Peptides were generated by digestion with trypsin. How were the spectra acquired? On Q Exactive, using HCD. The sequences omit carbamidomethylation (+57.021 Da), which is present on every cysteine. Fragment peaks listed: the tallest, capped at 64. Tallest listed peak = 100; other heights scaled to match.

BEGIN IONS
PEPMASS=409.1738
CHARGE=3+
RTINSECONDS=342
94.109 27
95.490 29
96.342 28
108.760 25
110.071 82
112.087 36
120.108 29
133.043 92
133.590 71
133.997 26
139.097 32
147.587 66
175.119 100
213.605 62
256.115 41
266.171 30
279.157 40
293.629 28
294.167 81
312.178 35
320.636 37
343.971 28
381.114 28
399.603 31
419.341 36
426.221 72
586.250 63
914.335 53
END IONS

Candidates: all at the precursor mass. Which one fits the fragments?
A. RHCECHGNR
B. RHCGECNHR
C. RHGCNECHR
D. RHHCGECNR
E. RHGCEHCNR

Option B. Totals of matched b and y ions: 3 for A, 10 for B, 6 for C, 3 for D and 7 for E.

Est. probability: 99%
Peak identities: y1 (175.119), C(cam) immonium (133.043), H immonium (110.071), b2 (294.167), y3 (426.221), b2²⁺ (147.587), y4 (586.250), b7 (914.335), b4²⁺ (256.115), b5²⁺ (320.636), R-NH3 immonium (112.087), y2 (312.178), a2 (266.171), y4²⁺ (293.629)